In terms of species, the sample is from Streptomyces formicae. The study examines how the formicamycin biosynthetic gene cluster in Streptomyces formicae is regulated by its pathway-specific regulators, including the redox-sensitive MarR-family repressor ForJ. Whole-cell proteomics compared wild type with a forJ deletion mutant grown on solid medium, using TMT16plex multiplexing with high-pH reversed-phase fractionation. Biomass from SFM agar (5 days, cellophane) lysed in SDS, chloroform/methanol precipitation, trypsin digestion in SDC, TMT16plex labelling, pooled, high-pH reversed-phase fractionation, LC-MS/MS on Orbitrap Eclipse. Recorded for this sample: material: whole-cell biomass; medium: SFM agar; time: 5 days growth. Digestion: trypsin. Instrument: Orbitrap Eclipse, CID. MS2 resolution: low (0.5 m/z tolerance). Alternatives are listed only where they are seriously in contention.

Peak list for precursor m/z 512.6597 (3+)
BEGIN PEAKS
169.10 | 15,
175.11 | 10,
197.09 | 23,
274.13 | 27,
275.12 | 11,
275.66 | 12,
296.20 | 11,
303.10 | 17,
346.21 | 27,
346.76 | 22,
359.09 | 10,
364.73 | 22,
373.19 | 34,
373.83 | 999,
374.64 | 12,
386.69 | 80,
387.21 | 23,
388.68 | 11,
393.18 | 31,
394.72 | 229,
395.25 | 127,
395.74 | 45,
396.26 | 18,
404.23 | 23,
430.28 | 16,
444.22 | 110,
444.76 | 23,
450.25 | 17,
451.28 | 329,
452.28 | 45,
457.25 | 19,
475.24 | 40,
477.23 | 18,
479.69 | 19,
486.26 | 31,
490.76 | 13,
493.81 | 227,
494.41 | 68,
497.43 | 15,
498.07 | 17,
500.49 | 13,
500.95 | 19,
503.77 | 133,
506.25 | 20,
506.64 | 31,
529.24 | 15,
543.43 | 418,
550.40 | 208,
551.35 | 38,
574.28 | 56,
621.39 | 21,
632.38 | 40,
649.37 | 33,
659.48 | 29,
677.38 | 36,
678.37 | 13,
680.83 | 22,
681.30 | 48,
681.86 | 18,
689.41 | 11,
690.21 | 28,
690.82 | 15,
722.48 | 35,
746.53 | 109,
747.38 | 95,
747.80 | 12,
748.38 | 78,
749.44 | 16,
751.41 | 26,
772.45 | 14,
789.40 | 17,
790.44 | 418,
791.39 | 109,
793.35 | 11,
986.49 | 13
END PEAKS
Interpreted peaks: 451.28 [y1+ +K[TMTpro]], 550.40 [y2+ +V], 649.37 [y3+ +V], 746.53 [y4+ +P], 373.83 [y4++], 677.38 [b4+], 790.44 [b5+ +L], 444.22 [b6++ +P], 543.43 [b8++ +VV], 386.69 [b5-H2O++], 452.28 [y1+ 13C], 551.35 [y2+ 13C], 678.37 [b4+ 13C], 791.39 [b5+ 13C]
Leading candidate: [TMTpro]-EVGSLPVVK[TMTpro] - 99%
Mods: a TMTpro tag on the N-terminus and a TMTpro tag on K9
Formula: C58[13C]14H124N12[15N]4O19
Precursor error: -0.5 ppm
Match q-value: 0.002
Protein match: Sugar ABC transporter sugar-binding protein (KY5_6173, A0A291QHK6)
Protein positions: 386-394
Taxon: Streptomyces formicae
Observed mass: 1534.957 Da
Order not shown by the fragments: E1-S4